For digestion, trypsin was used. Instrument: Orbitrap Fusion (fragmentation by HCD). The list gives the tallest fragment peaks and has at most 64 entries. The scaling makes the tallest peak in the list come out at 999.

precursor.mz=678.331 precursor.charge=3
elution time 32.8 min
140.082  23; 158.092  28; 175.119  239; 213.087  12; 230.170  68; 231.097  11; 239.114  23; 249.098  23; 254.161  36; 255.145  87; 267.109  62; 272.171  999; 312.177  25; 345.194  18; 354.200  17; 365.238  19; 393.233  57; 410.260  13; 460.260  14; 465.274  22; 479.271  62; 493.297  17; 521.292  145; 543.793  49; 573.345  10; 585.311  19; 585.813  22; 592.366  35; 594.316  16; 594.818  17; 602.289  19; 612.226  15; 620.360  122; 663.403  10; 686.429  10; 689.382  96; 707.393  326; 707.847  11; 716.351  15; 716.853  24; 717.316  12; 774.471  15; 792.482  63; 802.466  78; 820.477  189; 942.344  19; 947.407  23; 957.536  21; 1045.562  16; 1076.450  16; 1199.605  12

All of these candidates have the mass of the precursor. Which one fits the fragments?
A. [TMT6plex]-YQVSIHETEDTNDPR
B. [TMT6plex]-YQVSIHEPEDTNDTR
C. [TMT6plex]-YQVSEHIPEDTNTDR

[TMT6plex]-YQVSIHETEDTNDPR, labeled A. Matched fragment ions of the b and y series: 16 for A, 11 for B and 7 for C.

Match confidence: 99%
Labelled peaks: y1 +R (175.119) | y2 +P (272.171) | y5 +TND (602.289) | y6 +D (717.316) | y8 +TE (947.407) | y9 +E (1076.450) | b1 +[TMT6plex]-Y (393.233) | b2 +Q (521.292) | b3 +V (620.360) | b4 +S (707.393) | b5 +I (820.477) | b6 +H (957.536) | b6^2+ (479.271) | b7^2+ +E (543.793) | b8^2+ +T (594.316) | b10^2+ +ED (716.351) | y1-NH3 (158.092) | y2-H2O (254.161) | y2-NH3 (255.145) | b4-H2O (689.382) | b5-H2O (802.466) | b8-H2O^2+ (585.311) | a1 (365.238) | a2 (493.297) | a3 (592.366) | a5 (792.482) | int. DP (213.087) | int. ET (231.097) | int. HE-CO (239.114) | int. HE-H2O (249.098) | int. HE (267.109) | cleaved tag (230.170) | b8-H2O^2+ isotope (585.813) | b8^2+ isotope (594.818) | b10^2+ isotope (716.853)